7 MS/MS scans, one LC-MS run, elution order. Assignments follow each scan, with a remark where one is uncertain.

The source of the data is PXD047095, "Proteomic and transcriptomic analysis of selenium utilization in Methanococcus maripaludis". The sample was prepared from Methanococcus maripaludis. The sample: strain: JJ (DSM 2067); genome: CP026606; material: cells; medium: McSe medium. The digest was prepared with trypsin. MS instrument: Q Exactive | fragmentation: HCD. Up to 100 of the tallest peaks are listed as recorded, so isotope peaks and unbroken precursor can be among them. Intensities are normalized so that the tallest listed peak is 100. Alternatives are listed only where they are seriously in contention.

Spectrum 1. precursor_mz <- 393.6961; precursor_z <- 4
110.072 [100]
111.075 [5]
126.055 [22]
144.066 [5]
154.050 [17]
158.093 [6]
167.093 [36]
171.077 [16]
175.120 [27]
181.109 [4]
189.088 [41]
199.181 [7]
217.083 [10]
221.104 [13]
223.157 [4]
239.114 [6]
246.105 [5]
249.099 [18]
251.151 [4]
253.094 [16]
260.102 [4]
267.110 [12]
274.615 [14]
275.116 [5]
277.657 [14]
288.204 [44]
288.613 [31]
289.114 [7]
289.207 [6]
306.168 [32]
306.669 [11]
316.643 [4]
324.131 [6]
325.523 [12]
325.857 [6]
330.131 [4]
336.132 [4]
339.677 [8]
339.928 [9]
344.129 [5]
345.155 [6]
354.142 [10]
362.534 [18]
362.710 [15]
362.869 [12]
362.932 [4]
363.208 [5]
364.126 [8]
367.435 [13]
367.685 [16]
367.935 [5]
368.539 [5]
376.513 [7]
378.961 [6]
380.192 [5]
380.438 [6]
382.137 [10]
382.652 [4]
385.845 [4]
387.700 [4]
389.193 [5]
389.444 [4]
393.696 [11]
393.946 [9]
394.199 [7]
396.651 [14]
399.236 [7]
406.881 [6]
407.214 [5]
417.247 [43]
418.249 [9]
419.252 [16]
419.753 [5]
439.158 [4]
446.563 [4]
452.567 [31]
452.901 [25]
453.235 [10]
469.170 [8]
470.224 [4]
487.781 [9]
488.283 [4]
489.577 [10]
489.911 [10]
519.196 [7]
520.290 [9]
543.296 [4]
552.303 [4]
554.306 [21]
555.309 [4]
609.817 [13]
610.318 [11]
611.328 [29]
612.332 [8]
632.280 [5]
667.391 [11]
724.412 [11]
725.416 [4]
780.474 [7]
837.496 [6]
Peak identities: immonium H 110.072, immonium H+i 111.075, y1-NH3 158.093, y1 175.120, a2 189.088, b2 217.083, int(IH-CO) 223.157, int(EH-CO) 239.114, int(EH-H2O) 249.099, int(IH) 251.151, int(HD) 253.094, int(EH) 267.110, y4²⁺ 277.657, y2 288.204, y2+i 289.207, int(EH(+57.02)) 324.131, y7³⁺ 325.523, y7³⁺+i 325.857, b3-H2O 336.132, y10⁴⁺ 339.677, y10⁴⁺+i 339.928, b3 354.142, int(EHD-H2O) 364.126, y8³⁺ 368.539, int(IHE) 380.192, int(EHD) 382.137, b9³⁺ 385.845, parent-H2O⁴⁺ 389.193, parent-H2O⁴⁺+i 389.444, parent⁴⁺ 393.696, parent⁴⁺+i 393.946, parent⁴⁺+2i 394.199, b6²⁺ 396.651, y3-H2O 399.236, y9³⁺ 406.881, y9³⁺+i 407.214, y3 417.247, y3+i 418.249, int(DEH(+57.02)) 439.158, y10³⁺ 452.567, y10³⁺+i 452.901, y10³⁺+2i 453.235, b4 469.170, y7²⁺ 487.781, y7²⁺+i 488.283, y8-H2O²⁺ 543.296, y8²⁺ 552.303, y4 554.306, y4+i 555.309, y9²⁺ 609.817, y9²⁺+i 610.318, y5 667.391, y6 780.474
Possible sequences: {"SEHDEH(+57.02)LIHEIR": 0.50, "SEHDEHLIH(+57.02)EIR": 0.25}

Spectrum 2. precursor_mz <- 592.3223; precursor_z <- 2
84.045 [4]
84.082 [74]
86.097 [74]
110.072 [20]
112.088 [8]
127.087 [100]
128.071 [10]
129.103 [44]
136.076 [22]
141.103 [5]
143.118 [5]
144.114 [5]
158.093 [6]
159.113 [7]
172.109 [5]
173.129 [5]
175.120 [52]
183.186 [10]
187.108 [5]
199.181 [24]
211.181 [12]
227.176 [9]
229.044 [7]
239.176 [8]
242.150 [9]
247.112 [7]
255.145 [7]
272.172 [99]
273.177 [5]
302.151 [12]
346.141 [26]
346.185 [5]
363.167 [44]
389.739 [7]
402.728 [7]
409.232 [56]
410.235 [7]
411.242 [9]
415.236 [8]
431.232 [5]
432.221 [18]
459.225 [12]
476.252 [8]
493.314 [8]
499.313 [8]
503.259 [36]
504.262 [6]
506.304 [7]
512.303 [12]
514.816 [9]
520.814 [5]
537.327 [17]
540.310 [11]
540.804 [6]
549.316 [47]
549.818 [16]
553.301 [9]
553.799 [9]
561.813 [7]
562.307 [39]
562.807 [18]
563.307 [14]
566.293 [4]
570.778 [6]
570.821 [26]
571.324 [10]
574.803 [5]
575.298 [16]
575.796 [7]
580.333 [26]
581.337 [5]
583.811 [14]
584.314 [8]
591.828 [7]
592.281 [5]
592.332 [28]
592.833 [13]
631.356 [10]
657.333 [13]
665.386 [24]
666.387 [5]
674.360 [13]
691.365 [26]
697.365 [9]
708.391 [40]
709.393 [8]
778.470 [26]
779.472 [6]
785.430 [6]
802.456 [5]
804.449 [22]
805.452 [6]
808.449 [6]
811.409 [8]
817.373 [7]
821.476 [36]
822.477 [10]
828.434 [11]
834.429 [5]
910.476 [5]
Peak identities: none made
Possible sequences: unknown

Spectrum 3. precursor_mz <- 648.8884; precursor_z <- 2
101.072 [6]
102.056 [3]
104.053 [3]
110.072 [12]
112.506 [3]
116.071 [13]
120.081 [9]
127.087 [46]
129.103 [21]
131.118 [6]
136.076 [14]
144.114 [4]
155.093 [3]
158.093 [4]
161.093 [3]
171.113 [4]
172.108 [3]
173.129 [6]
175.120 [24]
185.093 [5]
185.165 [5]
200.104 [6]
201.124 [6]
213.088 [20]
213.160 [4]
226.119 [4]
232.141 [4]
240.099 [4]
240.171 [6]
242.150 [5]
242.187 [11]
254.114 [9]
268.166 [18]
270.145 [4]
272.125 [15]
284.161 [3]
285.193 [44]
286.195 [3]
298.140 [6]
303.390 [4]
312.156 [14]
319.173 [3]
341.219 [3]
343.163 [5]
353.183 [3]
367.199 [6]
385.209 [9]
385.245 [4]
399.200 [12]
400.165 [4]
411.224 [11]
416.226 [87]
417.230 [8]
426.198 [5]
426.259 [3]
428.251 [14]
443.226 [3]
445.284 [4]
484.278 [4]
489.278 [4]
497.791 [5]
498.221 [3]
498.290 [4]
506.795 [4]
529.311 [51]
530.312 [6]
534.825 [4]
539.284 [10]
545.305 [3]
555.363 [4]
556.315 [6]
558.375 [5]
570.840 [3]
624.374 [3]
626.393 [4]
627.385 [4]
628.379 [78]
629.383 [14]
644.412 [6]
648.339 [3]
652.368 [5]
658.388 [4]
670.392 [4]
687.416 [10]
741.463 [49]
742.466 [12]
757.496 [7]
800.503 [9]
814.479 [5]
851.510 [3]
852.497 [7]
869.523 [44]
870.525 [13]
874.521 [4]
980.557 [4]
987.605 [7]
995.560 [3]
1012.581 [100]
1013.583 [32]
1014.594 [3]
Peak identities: immonium Q 101.072, immonium E 102.056, y1-NH3 158.093, b1 171.113, y1 175.120, int(PS) 185.093, int(IV-CO) 185.165, int(IV) 213.160, y2 232.141, int(QI) 242.150, y3 319.173, int(QIV) 341.219, y4-NH3 399.200, b3-NH3 411.224, y4 416.226, y4+i 417.230, y8-H2O²⁺ 426.259, b3 428.251, y5 529.311, y5+i 530.312, b4-NH3 539.284, b4 556.315, y6 628.379, y6+i 629.383, b5-NH3 652.368, y7 741.463, y7+i 742.466, y8-H2O 851.510, y8-NH3 852.497, y8 869.523, y8+i 870.525, y9-H2O 980.557
Possible sequences: {"(+57.02)-LKEQIVLPSGR": 0.70}

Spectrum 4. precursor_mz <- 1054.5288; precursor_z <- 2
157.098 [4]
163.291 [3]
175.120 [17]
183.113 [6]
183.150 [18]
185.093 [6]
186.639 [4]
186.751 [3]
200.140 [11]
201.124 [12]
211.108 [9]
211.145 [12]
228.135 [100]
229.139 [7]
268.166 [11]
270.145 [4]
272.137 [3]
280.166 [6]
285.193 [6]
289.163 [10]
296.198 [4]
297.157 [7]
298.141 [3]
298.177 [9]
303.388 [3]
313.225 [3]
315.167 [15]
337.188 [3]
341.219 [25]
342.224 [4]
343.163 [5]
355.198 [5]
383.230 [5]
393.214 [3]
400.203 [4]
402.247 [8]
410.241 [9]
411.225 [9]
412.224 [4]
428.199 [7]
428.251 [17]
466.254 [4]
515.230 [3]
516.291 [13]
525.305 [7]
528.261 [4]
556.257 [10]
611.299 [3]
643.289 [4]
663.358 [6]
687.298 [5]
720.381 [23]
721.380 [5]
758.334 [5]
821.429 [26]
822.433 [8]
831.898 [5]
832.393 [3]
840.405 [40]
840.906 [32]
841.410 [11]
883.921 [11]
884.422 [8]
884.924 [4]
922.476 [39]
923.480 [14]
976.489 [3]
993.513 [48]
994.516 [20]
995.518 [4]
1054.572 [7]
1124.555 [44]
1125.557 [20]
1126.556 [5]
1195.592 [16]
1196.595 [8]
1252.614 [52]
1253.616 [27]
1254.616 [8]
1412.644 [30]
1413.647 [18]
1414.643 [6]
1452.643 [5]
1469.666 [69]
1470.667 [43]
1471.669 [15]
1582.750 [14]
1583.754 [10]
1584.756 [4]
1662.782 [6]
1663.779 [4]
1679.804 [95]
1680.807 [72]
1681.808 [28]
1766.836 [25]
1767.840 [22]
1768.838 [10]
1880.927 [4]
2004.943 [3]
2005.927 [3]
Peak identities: int(SP-CO) 157.098, y1 175.120, int(IS-H2O) 183.113, int(PL-CO) 183.150, int(SP) 185.093, a2 200.140, int(IS) 201.124, b2-NH3 211.108, int(PL) 211.145, b2 228.135, b2+i 229.139, int(PLG) 268.166, y2-NH3 272.137, int(ISP-H2O) 280.166, y2 289.163, int(NIS-H2O) 297.157, int(ISP) 298.177, a3 313.225, int(NIS) 315.167, b3 341.219, b3+i 342.224, int(SPLG) 355.198, y3 402.247, b4-H2O 410.241, b4-NH3 411.225, b4-NH3+i 412.224, int(PLGC(+57.02)) 428.199, b4 428.251, y4 516.291, b5 525.305, int(PLGC(+57.02)GA) 556.257, y5 663.358, y6 720.381, y6+i 721.380, y7 821.429, y7+i 822.433, y16-NH3²⁺ 831.898, y16-NH3²⁺+i 832.393, y16²⁺ 840.405, y16²⁺+i 840.906, y16²⁺+2i 841.410, y17²⁺ 883.921, y17²⁺+i 884.422, y17²⁺+2i 884.924, y8 922.476, y8+i 923.480, y9-NH3 976.489, y9 993.513, y9+i 994.516, y9+2i 995.518, y10 1124.555, y10+i 1125.557, y10+2i 1126.556, y11 1195.592, y11+i 1196.595, y12 1252.614, y12+i 1253.616, y12+2i 1254.616, y13 1412.644, y13+i 1413.647, y13+2i 1414.643, y14-NH3 1452.643, y14 1469.666, y14+i 1470.667, y14+2i 1471.669, y15 1582.750, y15+i 1583.754, y15+2i 1584.756, y16-NH3 1662.782, y16-NH3+i 1663.779, y16 1679.804, y16+i 1680.807, y16+2i 1681.808, y17 1766.836, y17+i 1767.840, y17+2i 1768.838
Possible sequences: {"INISPLGC(+57.02)GAMATTGFNLNR isolated at M+1": 0.99}
Calculated mass: 2106.0350 Da
Matched intensity: 93%

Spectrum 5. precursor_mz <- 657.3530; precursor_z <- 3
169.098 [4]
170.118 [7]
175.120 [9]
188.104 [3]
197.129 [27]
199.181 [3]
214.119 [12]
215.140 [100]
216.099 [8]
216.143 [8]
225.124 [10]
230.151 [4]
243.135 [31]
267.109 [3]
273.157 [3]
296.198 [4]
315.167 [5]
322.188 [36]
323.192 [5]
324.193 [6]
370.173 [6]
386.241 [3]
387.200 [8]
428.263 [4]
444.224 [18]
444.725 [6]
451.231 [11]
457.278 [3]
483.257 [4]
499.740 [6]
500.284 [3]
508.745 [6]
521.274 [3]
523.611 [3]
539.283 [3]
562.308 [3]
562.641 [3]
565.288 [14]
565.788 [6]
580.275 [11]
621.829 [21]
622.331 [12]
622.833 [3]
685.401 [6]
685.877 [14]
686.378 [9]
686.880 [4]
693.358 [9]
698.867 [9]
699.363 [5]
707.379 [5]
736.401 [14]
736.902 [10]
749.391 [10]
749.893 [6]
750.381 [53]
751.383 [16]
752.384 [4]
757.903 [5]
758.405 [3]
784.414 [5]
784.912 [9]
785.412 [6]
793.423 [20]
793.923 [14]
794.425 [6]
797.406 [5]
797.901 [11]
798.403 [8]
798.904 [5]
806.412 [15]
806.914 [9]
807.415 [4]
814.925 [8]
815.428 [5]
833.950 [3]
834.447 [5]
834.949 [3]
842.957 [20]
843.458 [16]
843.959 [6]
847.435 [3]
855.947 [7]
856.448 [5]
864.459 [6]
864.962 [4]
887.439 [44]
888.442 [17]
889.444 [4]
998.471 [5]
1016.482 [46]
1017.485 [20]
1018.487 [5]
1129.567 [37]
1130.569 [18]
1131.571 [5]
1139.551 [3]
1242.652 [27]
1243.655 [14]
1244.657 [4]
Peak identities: y1 175.120, int(NT-CO) 188.104, int(VN) 214.119, a2 215.140, int(NT) 216.099, a2+i 216.143, b2-H2O 225.124, b2 243.135, int(EH) 267.109, int(TK(+43.01)) 273.157, int(VNT) 315.167, y2 322.188, y2+i 323.192, b3-H2O 324.193, int(TK(+43.01)L) 386.241, int(NTK(+43.01)) 387.200, y7²⁺ 444.224, y7²⁺+i 444.725, y3 451.231, y8-H2O²⁺ 499.740, int(NTK(+43.01)L) 500.284, y8²⁺ 508.745, b5-H2O 539.283, y9²⁺ 565.288, y9²⁺+i 565.788, y4 580.275, y10²⁺ 621.829, y10²⁺+i 622.331, y10²⁺+2i 622.833, y5 693.358, y11-NH3²⁺ 698.867, y11-NH3²⁺+i 699.363, y11²⁺ 707.379, y12-NH3²⁺ 749.391, y12-NH3²⁺+i 749.893, y6 750.381, y6+i 751.383, y6+2i 752.384, y12²⁺ 757.903, y12²⁺+i 758.405, y13-NH3²⁺ 806.412, y13-NH3²⁺+i 806.914, y13-NH3²⁺+2i 807.415, y13²⁺ 814.925, y13²⁺+i 815.428, y14-NH3²⁺ 855.947, y14-NH3²⁺+i 856.448, y14²⁺ 864.459, y14²⁺+i 864.962, y7 887.439, y7+i 888.442, y7+2i 889.444, y8-H2O 998.471, y8 1016.482, y8+i 1017.485, y8+2i 1018.487, y9 1129.567, y9+i 1130.569, y9+2i 1131.571, y10 1242.652, y10+i 1243.655, y10+2i 1244.657
Possible sequences: {"EIVNTK(+43.01)LIEHGLEEFR": 0.90}
Calculated mass: 1969.0269 Da
Matched intensity: 74%

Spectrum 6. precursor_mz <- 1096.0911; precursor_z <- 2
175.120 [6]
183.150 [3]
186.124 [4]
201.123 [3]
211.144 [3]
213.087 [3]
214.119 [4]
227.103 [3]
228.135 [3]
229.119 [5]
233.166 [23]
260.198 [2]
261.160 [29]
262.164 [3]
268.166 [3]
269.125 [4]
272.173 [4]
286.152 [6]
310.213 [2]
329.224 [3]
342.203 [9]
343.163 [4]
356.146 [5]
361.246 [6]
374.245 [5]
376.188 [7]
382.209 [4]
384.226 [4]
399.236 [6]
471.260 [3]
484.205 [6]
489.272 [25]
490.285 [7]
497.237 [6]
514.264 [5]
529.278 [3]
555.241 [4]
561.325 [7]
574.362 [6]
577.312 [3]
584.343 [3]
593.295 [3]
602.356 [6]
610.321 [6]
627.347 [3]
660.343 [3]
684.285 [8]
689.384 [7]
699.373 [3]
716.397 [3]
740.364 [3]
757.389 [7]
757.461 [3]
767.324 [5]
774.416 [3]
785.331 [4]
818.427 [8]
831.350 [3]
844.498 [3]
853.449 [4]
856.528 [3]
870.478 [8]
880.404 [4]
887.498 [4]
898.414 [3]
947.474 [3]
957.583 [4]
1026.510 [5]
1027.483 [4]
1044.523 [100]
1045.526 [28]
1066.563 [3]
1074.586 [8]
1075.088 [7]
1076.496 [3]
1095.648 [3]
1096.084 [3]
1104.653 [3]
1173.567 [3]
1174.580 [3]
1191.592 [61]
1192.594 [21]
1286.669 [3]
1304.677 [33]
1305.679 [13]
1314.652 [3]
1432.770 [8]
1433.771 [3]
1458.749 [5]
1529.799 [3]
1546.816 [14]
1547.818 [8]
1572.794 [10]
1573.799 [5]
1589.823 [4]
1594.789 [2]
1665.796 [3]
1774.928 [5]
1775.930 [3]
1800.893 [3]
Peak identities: int(ID-CO) 201.123, int(PE) 227.103, int(IN) 228.135, int(ID) 229.119, a2 233.166, y2 260.198, b2 261.160, b2+i 262.164, int(NK(+43.01)) 286.152, int(LID) 342.203, int(DIN) 343.163, int(PEE) 356.146, y3 361.246, b3 374.245, int(INK(+43.01)) 399.236, b4-H2O 471.260, int(PEEQ) 484.205, b4 489.272, y4 490.285, int(DINK(+43.01)) 514.264, int(PEEQA) 555.241, y5 561.325, a5 574.362, b5-H2O 584.343, b5 602.356, int(PEEQAE) 684.285, y6 689.384, b6-NH3 699.373, b6 716.397, y7 818.427, b7-NH3 870.478, b7 887.498, y8 947.474, y9-H2O 1026.510, y9 1044.523, y9+i 1045.526, parent²⁺ 1096.084, y10 1191.592, y10+i 1192.594, y11-H2O 1286.669, y11 1304.677, y11+i 1305.679, y12-NH3 1458.749, y13-NH3 1572.794, y13-NH3+i 1573.799, y13 1589.823, y15-NH3 1800.893
Possible sequences: {"FLIDINK(+43.01)LFPEEQAETLK": 0.45, "FLIDINK(+43.01)LFPEEQAETIK": 0.45}

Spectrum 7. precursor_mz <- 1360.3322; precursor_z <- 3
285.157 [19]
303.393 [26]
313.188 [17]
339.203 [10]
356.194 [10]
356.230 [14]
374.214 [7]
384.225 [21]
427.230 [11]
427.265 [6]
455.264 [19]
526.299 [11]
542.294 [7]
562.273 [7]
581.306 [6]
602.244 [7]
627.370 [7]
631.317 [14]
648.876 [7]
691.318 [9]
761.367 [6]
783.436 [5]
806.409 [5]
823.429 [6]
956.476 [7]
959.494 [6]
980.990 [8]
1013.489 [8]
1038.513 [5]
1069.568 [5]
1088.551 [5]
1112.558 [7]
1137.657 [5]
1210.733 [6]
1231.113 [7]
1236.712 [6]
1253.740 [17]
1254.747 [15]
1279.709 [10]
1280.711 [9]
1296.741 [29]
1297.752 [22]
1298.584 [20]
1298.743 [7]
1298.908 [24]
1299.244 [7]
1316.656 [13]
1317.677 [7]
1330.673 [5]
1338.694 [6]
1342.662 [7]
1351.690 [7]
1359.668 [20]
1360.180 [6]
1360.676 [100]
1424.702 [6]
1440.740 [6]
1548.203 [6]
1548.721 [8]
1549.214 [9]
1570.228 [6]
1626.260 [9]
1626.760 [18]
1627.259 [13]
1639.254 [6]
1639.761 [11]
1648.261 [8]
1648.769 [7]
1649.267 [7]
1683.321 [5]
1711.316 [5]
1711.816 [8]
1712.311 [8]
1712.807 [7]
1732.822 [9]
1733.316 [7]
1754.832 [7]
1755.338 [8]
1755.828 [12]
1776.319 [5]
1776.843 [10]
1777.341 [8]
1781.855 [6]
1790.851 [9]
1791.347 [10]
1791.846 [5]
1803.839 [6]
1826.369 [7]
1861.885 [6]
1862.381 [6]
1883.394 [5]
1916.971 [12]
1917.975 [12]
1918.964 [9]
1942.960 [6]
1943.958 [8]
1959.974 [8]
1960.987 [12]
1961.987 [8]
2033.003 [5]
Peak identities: int(AAAA) 285.157, b4 313.188, a5 356.230, b5 384.225, a6 427.265, b6 455.264, b7 526.299, y4 562.273, y5 691.318, b10 783.436, y7 956.476, y29-H2O²⁺ 1639.254, y29-H2O²⁺+i 1639.761, y29²⁺ 1648.261, y29²⁺+i 1648.769, y29²⁺+2i 1649.267, y32²⁺ 1776.843, y32²⁺+i 1777.341, y33-NH3²⁺ 1803.839, y35²⁺ 1883.394, y15 1916.971, y15+i 1917.975, y15+2i 1918.964
Possible sequences: {"AAVAAAASGISVC(+57.02)M(+15.99)ATGNSNAGVNGWYLSQLLHKEYHSR isolated at M+1": 0.90}
Calculated mass: 4076.9585 Da
Matched intensity: 23%